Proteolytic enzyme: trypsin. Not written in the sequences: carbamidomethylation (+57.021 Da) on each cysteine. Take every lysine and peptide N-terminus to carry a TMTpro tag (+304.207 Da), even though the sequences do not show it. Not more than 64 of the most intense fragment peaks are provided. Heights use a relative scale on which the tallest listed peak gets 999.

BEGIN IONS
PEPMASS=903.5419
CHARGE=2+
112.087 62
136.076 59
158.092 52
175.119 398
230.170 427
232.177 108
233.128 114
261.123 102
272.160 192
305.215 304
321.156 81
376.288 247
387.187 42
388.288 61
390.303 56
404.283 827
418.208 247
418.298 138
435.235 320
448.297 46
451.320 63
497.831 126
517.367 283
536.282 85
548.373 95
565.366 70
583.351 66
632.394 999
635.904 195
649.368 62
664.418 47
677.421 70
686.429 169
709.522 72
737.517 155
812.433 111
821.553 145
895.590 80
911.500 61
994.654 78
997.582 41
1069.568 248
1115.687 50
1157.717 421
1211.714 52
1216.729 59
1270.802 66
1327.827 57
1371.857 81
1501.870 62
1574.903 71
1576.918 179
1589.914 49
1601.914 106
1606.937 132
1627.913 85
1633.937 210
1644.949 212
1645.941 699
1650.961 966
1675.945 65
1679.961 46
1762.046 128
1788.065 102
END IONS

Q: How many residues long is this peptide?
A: 10 residues long.

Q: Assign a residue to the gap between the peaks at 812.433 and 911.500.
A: The spacing of 99.067 matches valine (V), whose residue mass is 99.068.

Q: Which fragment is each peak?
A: {"175.119": "y1 +R", "435.235": "y3 +PY", "536.282": "y4 +T", "649.368": "y5 +L", "812.433": "y6 +Y", "911.500": "y7 +V", "1069.568": "y9 +GT", "737.517": "b1 +K", "895.590": "b3 +GT", "994.654": "b4 +V", "1157.717": "b5 +Y", "1270.802": "b6 +L", "635.904": "b6++", "1371.857": "b7 +T", "686.429": "b7++", "158.092": "y1-NH3", "321.156": "y2-NH3", "418.208": "y3-NH3", "677.421": "b7-H2O++", "709.522": "a1", "112.087": "imm(R-NH3)", "136.076": "imm(Y)", "305.215": "tag ion"}

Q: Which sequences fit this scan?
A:
1. KGTVYLTPYR [99%]